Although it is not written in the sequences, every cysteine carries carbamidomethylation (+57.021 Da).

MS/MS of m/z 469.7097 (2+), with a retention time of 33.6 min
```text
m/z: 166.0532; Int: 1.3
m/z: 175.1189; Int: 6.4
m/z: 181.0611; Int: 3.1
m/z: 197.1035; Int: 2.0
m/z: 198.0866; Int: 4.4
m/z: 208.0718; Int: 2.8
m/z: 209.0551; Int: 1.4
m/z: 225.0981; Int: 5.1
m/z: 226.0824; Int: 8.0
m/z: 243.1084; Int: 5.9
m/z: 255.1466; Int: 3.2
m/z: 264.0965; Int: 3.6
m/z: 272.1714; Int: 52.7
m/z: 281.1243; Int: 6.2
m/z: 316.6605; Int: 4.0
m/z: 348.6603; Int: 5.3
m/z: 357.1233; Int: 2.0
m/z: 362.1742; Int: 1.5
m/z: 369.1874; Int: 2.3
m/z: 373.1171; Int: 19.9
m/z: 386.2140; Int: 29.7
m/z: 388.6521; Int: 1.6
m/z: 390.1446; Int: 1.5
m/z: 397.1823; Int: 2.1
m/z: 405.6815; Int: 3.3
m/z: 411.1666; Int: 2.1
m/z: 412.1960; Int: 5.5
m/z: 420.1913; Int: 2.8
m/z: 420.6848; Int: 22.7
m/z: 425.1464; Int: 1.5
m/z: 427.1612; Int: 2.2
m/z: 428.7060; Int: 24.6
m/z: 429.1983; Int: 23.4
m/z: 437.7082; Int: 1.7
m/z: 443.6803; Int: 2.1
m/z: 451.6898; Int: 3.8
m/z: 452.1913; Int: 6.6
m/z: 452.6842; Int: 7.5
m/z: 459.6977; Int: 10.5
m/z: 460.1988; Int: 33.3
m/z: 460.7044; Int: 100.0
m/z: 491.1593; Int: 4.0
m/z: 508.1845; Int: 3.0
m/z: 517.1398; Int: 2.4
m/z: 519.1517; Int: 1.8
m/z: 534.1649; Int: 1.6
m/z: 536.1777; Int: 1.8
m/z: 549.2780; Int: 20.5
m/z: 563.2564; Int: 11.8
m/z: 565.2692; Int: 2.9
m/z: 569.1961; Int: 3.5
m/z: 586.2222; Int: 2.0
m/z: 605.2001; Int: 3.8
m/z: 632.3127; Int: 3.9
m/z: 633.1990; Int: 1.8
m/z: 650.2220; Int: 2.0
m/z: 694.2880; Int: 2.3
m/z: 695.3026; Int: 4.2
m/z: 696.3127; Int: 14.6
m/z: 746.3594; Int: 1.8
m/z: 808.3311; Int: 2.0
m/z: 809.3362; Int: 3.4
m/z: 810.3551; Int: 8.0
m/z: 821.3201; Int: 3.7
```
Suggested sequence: QNM(+15.99)YNPR
Probability: 0.99
Lower-ranked matches: -
Calculated mass: 937.4076 Da | Mass error: -2.9 ppm | Intensity explained: 57% | Bonds covered: 6 of 6 | From protein: Pre-mRNA-splicing factor ATP-dependent RNA helicase-like protein cdc28 (cdc28, Q10752) | Location: 716-722 | Species: Schizosaccharomyces pombe | Observed mass: 937.405 Da
Peak annotations:
* 175.1189 = y1
* 225.0981 = b2-H2O
* 226.0824 = b2-NH3
* 243.1084 = b2
* 255.1466 = y2-NH3
* 272.1714 = y2
* 316.6605 = y5-CH4SO(2+)
* 348.6603 = y5(2+)
* 369.1874 = y3-NH3
* 373.1171 = b3-NH3
* 386.2140 = y3
* 390.1446 = b3
* 405.6815 = y6(2+)
* 425.1464 = internal-NM(+15.99)Y
* 437.7082 = precursor-CH4SO(2+)
* 460.7044 = precursor-H2O(2+)
* 536.1777 = b4-NH3
* 549.2780 = y4
* 632.3127 = y5-CH4SO
* 650.2220 = b5-NH3
* 696.3127 = y5
* 746.3594 = y6-CH4SO
* 810.3551 = y6

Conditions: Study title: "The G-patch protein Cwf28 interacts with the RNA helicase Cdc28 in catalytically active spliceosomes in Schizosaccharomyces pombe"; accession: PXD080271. Sample: Schizosaccharomyces pombe. Sample details: strain: h- cwf28-TAP::KanMX4; genotype: Cwf28 C-terminally TAP-tagged; material: tandem affinity purification eluate from cells; treatment: bait: Cwf28-TAP; medium: YE + 5S, 32 °C; extract: tandem affinity purification, tryptic digest. Protease used: trypsin. MS2 spectra: HCD, acquired on LTQ Orbitrap Elite.